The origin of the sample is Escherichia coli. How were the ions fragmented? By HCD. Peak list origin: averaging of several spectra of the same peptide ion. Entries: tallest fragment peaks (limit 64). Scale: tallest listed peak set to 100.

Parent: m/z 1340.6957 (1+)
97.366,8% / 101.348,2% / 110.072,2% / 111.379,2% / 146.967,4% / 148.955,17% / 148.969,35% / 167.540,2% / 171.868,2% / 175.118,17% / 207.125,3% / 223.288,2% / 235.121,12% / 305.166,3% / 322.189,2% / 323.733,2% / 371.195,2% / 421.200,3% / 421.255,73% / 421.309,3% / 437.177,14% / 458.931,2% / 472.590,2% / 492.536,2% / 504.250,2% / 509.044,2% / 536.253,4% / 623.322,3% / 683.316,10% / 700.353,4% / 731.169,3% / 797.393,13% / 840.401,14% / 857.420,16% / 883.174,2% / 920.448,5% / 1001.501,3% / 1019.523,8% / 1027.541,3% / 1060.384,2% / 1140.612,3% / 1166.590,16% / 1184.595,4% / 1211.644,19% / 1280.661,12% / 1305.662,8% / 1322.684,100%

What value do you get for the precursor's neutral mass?
M = (m/z − 1.00728) × 1 = 1339.688 Da.

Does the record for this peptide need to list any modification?
No.

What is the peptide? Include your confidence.
EALGLPHSDVFR - 99%

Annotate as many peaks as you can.
175.12 [y1 +R], 322.19 [y2 +F], 421.26 [y3 +V], 623.32 [y5 +SD], 857.42 [y7 +PH], 1027.54 [y9 +GL], 1140.61 [y10 +L], 1211.64 [y11 +A], 371.20 [b4], 920.45 [b9], 1019.52 [b10 +V], 1166.59 [b11 +F], 840.40 [y7-17], 1001.50 [b10-18], 1322.68 [precursor-18], 207.13 [PH-28 internal], 235.12 [PH internal], 437.18 [PHSD internal], 536.25 [PHSDV internal], 683.32 [PHSDVF internal], 110.07 [immonium H]

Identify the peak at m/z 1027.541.
Ion y9 is the peak at m/z 1027.541: the last 9 residues (GLPHSDVFR), charge 1+.

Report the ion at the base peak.
The signal at m/z 1322.684 corresponds to precursor-18, namely the whole peptide after loss of water.

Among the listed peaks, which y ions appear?
y1, y2, y3, y5, y7, y9, y10 and y11.